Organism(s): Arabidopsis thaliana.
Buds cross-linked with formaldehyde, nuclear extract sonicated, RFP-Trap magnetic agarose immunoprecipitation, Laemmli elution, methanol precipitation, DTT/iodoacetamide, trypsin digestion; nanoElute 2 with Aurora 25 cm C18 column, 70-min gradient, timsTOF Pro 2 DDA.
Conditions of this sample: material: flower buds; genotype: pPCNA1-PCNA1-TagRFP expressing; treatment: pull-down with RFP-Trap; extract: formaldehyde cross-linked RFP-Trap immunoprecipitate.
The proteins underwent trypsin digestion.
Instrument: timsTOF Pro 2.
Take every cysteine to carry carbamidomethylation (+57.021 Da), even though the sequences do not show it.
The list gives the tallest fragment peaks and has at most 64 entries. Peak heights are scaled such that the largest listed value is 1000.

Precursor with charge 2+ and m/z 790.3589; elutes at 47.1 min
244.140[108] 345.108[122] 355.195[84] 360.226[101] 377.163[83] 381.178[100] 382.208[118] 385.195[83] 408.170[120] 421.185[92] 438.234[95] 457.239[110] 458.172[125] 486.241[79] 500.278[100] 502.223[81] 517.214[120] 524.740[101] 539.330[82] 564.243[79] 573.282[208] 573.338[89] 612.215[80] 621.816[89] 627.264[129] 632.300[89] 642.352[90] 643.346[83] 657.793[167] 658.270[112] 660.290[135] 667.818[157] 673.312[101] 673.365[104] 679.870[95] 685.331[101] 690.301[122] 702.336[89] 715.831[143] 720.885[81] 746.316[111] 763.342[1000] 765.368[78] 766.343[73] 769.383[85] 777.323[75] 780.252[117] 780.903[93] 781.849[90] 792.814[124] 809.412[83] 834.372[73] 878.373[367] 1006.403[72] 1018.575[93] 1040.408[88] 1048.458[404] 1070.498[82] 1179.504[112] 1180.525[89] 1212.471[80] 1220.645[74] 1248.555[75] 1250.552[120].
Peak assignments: 421.185 is y3, 524.740 is y10^2, 660.290 is y13-H2O^2, 702.336 is b7, 746.316 is y7-NH3, 763.342 is y7, 781.849 is precursor-NH3^2, 878.373 is y8, 1048.458 is y10, 1070.498 is b11-H2O, 1179.504 is y11, 1250.552 is y12
Putative peptide: ELSAMGLDPSSAMDR (90%)
Modifications: none | Formula: C63H106N18O25S2 | Calculated monoisotopic mass: 1578.7018 Da | Precursor error: +0.9 ppm | Bond coverage: 6 of 14 | Neutral mass: 1578.703 Da